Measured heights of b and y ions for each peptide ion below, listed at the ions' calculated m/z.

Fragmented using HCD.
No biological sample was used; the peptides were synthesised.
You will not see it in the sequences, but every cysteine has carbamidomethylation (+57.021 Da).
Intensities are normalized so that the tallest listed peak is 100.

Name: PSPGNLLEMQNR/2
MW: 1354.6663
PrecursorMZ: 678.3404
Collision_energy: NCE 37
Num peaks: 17
175.119 21 y1
185.092 28 b2
289.162 8 y2
339.166 3 b4
417.220 14 y3
453.209 2 b5
548.261 58 y4
566.293 4 b6
586.298 27 y10^2+
629.814 4 y11^2+
677.304 83 y5
790.388 100 y6
903.472 36 y7
1017.515 25 y8
1074.536 52 y9
1171.589 47 y10
1258.621 12 y11

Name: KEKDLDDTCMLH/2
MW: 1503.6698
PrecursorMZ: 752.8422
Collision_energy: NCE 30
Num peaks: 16
156.077 100 y1
258.145 7 b2
269.161 10 y2
386.240 4 b3
400.201 5 y3
614.351 3 b5
624.273 8 y10^2+
661.280 5 y5
729.378 3 b6
844.405 6 b7
891.333 5 y7
1004.418 5 y8
1119.445 7 y9
1236.524 5 b10
1247.539 5 y10
1349.608 11 b11

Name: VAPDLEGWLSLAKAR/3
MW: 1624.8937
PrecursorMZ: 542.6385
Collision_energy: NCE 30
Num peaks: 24
171.113 24 b2
175.119 6 y1
223.148 2 y4^2+
246.156 6 y2
279.690 4 y5^2+
323.206 12 y6^2+
374.251 11 y3
379.748 7 y7^2+
445.288 30 y4
472.787 4 y8^2+
501.298 28 y9^2+
558.372 15 y5
565.819 32 y10^2+
622.362 49 y11^2+
645.404 56 y6
679.875 53 y12^2+
728.401 100 y13^2+
758.488 29 y7
763.920 10 y14^2+
944.568 9 y8
1001.589 24 y9
1130.632 10 y10
1243.716 2 y11
1358.743 1 y12

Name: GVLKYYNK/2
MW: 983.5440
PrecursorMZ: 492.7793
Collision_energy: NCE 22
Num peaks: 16
147.113 23 y1
157.097 32 b2
261.156 10 y2
270.181 15 b3
358.192 8 y5^2+
398.276 5 b4
414.734 100 y6^2+
419.727 1 b7^2+
424.219 10 y3
464.269 6 y7^2+
561.340 7 b5
587.282 39 y4
715.377 32 y5
724.403 9 b6
828.461 34 y6
838.446 14 b7